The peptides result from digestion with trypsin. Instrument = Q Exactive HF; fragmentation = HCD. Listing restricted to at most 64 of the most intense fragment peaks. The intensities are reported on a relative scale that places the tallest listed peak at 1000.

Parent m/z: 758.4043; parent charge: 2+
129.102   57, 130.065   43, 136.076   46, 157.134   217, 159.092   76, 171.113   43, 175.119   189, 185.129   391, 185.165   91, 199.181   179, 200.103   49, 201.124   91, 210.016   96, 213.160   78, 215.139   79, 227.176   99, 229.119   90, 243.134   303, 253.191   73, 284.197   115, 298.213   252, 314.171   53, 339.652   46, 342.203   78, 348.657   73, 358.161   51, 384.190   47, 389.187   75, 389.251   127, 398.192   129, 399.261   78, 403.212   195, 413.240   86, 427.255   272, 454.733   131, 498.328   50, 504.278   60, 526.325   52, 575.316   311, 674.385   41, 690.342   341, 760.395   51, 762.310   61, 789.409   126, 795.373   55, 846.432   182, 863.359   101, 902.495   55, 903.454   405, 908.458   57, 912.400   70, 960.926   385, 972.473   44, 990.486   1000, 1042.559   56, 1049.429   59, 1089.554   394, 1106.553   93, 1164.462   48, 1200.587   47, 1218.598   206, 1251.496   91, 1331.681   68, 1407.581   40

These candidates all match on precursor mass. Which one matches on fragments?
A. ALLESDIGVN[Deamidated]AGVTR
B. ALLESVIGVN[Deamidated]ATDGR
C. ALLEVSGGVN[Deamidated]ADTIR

Answer C: ALLEVSGGVN[Deamidated]ADTIR.

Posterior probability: 99%
Assignments: 175.119 y1; 389.251 y3; 504.278 y4; 575.316 y5; 690.342 y6; 789.409 y7; 846.432 y8; 903.454 y9; 990.486 y10; 1089.554 y11; 1218.598 y12; 1331.681 y13; 185.129 b2; 298.213 b3; 427.255 b4; 526.325 b5; 972.473 y10-H2O; 1200.587 y12-H2O; 157.134 a2; 399.261 a4; 498.328 a5; 199.181 internal LL-CO; 201.124 internal EV-CO; 215.139 internal TI; 227.176 internal LL; 229.119 internal EV; 243.134 internal LE; 342.203 internal LEV